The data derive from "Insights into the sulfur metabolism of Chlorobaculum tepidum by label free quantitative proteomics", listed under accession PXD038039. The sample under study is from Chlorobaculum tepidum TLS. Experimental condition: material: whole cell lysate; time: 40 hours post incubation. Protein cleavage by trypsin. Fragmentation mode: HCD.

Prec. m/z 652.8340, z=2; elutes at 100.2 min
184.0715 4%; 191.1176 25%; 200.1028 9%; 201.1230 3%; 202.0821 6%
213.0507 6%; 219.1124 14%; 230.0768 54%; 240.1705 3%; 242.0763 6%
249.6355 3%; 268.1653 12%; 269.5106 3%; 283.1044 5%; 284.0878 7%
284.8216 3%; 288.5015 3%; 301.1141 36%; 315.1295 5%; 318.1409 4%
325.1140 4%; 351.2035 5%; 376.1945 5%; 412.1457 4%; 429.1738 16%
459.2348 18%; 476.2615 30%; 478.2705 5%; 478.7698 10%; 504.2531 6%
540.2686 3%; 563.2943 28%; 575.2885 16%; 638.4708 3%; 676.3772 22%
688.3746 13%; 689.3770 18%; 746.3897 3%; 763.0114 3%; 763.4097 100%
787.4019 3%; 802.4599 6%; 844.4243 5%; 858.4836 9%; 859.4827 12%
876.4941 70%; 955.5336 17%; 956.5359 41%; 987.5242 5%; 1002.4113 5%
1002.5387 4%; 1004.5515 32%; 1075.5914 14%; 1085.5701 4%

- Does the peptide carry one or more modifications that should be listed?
  Modifications to report: none.

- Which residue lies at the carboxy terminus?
  Arginine, R.

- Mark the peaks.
  200.10 internal AQ; 201.12 internal IS; 202.08 a2+; 213.05 b2-NH3+; 230.08 b2+; 283.10 b3-H2O+; 284.09 b3-NH3+; 301.11 b3+; 315.13 internal DAQ; 412.15 b4-NH3+; 429.17 b4+; 459.23 y4-NH3+; 476.26 y4+; 563.29 y5+; 676.38 y6+; 746.39 y7-NH3+; 763.41 y7+; 858.48 y8-H2O+; 876.49 y8+; 987.52 y9-NH3+; 1004.55 y9+; 1075.59 y10+

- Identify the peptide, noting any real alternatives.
  NDAQISLSPGFR
Probability correct: 0.99
Another precursor seems to contribute: AFEPGLLAQSNR [z=2] - 219.11 b2+; 376.19 y3+; 504.25 y4+; 575.29 y5+; 688.37 y6+; 955.53 y9+